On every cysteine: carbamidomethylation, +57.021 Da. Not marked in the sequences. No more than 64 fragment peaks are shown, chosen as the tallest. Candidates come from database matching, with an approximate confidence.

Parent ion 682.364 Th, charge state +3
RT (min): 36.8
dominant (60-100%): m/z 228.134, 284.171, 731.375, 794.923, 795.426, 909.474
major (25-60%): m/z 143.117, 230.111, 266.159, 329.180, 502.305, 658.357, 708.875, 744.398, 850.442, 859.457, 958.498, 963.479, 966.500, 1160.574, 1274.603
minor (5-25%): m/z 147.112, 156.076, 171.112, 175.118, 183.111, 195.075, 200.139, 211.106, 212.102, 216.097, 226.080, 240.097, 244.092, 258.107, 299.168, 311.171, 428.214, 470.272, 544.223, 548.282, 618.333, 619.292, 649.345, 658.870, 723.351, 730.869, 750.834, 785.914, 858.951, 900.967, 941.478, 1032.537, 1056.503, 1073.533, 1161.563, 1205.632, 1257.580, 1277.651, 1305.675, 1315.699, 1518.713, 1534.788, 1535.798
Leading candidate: INTQTATPVRPPPSDSVHK
Certainty: near certain
Molecular formula: C88H145N27O29 | Calculated monoisotopic mass: 2044.0702 Da | Bonds covered: 11 of 18 | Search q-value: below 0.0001 | Organism: Mytilus edulis | Stretches of unproven order: P8-R10, P11-D15, S16-V17
Explained peaks: 795.426 y15^2+i; 284.171 y2; 794.923 y15^2; 909.474 y17^2; 228.134 b2; 744.398 y14^2; 266.159 y2-H2O; 658.357 y12^2; 230.111 internal TQ; 966.500 y18^2; 963.479 y9; 708.875 y13^2; 850.442 y16-NH3^2; 329.180 b3; 147.112 y1; 1315.699 y12; 216.097 internal NT; 470.272 y4; 858.951 y16^2; 211.106 b2-NH3; 941.478 b18-NH3^2; 785.914 y15-H2O^2; 900.967 y17-NH3^2; 649.345 y12-H2O^2; 212.102 internal TQ-H2O; 200.139 a2; 311.171 b3-H2O

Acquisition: The sample was taken from Mytilus edulis. The sample: material: digestive gland mitochondria; extract: phosphoprotein enrichment; treatment: hypoxia-reoxygenation (10 min anoxia, 15 min reoxygenation). The proteins had been digested by trypsin. The instrument used was Q Exactive.